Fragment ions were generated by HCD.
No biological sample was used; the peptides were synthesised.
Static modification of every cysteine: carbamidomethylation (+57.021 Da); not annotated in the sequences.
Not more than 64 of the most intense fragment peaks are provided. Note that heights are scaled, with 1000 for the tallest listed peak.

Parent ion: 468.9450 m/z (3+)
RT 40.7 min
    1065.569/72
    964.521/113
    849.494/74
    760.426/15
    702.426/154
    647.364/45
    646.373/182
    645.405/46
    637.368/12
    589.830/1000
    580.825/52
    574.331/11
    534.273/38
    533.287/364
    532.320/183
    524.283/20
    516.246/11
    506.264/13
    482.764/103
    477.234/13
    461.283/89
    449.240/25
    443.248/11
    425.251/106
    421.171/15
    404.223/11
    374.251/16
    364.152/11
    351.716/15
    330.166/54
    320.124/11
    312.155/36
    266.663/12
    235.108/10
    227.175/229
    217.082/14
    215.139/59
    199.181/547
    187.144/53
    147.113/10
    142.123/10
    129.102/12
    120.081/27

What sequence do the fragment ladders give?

Precursor m/z 468.9450, charge 3+, neutral mass 1403.813 Da.

The y ions, taken from the C-terminus, build up from water plus a proton (19.018):
y1 147.113: +128.095 = K
y3 374.251: +227.138 = a gap that fits A + R, or L/I + N, or Q + V (order open)
y4 461.283: +87.032 = S
y5 532.320: +71.037 = A
y6 645.405: +113.085 = L/I
y7 702.426: +57.021 = G
y8 849.494: +147.068 = F
y9 964.521: +115.027 = D
y10 1065.569: +101.048 = T
Delta (MH+ - last y): 339.25 = a gap, left open

b ladder, starting at 1.007 for a proton, read from the N-terminus:
b2 227.175: +226.168 = perhaps L/I + L/I
b? 760.426: +533.251 = a gap, left open

Between the cleavages of b 227.175 and y 1065.569, by the precursor mass: 113.08 = L/I

Result: {226.168}LTDFGLAS{227.138}K, incomplete where a mass is shown. Read L as L or I.

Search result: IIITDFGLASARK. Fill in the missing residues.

226.168 = II (calculated 226.168)
227.138 = AR (calculated 227.138)
Total: 1403.814 Da calculated, 1403.813 Da from the precursor.

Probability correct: 99%
Interpreted peaks: 120.081 = imm F, 129.102 = y1-H2O, 147.113 = y1, 187.144 = internal-IT-CO, 199.181 = a2, 215.139 = internal-IT, 217.082 = internal-TD, 227.175 = b2, 266.663 = y5++, 312.155 = internal-ITD-H2O, 320.124 = internal-DFG, 330.166 = internal-ITD, 351.716 = y7++, 364.152 = internal-TDF, 374.251 = y3, 421.171 = internal-TDFG, 425.251 = y8++, 443.248 = internal-IITD, 461.283 = y4, 477.234 = internal-ITDF, 482.764 = y9++, 524.283 = y10-H2O++, 532.320 = y5, 533.287 = y10++, 580.825 = y11-H2O++, 589.830 = y11++, 637.368 = y12-H2O++, 645.405 = y6, 646.373 = y12++, 702.426 = y7, 760.426 = b7, 849.494 = y8, 964.521 = y9, 1065.569 = y10